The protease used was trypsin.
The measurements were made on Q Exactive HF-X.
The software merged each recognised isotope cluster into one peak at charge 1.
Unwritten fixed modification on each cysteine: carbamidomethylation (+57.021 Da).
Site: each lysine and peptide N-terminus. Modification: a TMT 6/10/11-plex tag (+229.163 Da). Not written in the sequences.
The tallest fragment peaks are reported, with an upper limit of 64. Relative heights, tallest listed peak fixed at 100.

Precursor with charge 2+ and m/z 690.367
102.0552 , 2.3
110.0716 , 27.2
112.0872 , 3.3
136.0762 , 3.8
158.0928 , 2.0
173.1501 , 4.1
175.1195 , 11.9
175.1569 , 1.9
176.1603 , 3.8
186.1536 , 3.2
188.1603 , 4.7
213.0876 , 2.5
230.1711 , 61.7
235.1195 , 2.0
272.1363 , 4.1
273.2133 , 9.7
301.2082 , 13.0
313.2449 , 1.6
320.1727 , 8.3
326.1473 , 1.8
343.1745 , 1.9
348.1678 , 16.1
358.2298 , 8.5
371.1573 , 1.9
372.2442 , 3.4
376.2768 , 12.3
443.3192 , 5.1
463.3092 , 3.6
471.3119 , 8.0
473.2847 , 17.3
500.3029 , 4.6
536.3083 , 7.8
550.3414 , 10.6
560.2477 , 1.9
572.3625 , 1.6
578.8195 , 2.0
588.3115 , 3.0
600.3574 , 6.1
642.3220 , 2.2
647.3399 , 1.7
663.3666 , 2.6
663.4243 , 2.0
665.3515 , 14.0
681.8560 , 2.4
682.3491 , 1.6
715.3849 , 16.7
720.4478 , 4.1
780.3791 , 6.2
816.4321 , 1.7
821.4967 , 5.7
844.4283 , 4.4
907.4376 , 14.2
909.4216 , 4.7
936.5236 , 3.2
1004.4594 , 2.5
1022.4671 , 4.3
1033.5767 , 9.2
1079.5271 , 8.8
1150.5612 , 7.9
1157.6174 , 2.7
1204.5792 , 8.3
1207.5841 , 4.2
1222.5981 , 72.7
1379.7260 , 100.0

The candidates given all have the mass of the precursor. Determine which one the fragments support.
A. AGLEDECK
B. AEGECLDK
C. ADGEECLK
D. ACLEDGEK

A. Counting the matched b and y ions gives 13 for A, 4 for B, 4 for C and 4 for D.

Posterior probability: 99%
Explained peaks:
ion	m/z
imm(E)	102.0552
cleaved tag	230.1711
a1	273.2133
b1	301.2082
b2	358.2298
y1	376.2768
a3	443.3192
b3	471.3119
y2	536.3083
a4	572.3625
b4	600.3574
y3-H2O	647.3399
y3	665.3515
parent-NH3^2+	681.8560
b5	715.3849
y4	780.3791
a6	816.4321
b6	844.4283
y5	909.4216
b7	1004.4594
y7	1079.5271
parent	1379.7260